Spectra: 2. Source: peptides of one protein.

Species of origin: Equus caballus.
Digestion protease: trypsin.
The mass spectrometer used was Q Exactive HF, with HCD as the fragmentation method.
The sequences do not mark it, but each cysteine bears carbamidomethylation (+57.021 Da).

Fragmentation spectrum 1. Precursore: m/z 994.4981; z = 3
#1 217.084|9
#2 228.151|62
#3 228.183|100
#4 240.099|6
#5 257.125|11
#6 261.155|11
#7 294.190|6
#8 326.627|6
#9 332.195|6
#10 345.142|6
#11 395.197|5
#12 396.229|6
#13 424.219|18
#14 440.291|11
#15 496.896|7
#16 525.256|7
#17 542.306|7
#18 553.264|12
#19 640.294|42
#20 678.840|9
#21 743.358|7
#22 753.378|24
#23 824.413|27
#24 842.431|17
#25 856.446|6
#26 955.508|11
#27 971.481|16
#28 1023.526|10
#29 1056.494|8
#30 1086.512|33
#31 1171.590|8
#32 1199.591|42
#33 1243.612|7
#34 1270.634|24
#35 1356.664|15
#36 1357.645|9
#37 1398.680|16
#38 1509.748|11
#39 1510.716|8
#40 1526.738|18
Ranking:
  LVGGISEADISEQGVQQALDFALSEYNK: confident
Assignments: y10 = 1199.591; y5 = 640.294; y9 = 1086.512; y7 = 824.413; y6 = 753.378; y11 = 1270.634; y3 = 424.219; y13 = 1526.738; b9 = 842.431; y12 = 1398.680; y8 = 971.481; b14 = 1356.664; y4 = 553.264; b10 = 955.508; b5 = 440.291; y2 = 261.155; internal QQ = 257.125; internal SE = 217.084; b12 = 1171.590; internal SEQ = 345.142; internal FAL = 332.195

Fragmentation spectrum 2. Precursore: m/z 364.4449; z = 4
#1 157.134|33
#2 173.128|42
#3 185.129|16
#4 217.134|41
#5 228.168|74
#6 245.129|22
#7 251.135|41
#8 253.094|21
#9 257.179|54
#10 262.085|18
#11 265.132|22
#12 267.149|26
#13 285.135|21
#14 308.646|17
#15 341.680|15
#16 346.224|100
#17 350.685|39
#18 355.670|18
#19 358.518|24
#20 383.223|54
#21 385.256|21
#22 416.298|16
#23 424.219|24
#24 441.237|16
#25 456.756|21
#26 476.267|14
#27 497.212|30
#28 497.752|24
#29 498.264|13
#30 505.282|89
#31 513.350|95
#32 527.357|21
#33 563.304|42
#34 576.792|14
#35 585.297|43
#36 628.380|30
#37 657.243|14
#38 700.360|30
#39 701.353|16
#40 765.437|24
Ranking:
  LATCPFHDPLRK: confident
Assignments: y4 = 513.350; y8²⁺ = 505.282; y4²⁺ = 257.179; y6²⁺ = 383.223; y9²⁺ = 585.297; a2 = 157.134; y5 = 628.380; internal PFHD = 497.212; y10³⁺ = 424.219; y6 = 765.437; y7²⁺ = 456.756; b2 = 185.129; y3 = 416.298; y9-NH3²⁺ = 576.792

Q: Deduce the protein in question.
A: Cystatin C (CST3, A0A3Q2I5T2).

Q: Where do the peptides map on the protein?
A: LVGGISEADISEQGVQQALDFALSEYNK (34-61), LATCPFHDPLRK (105-116).

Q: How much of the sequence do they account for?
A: The protein has 142 residues and they cover 40 of them (28%).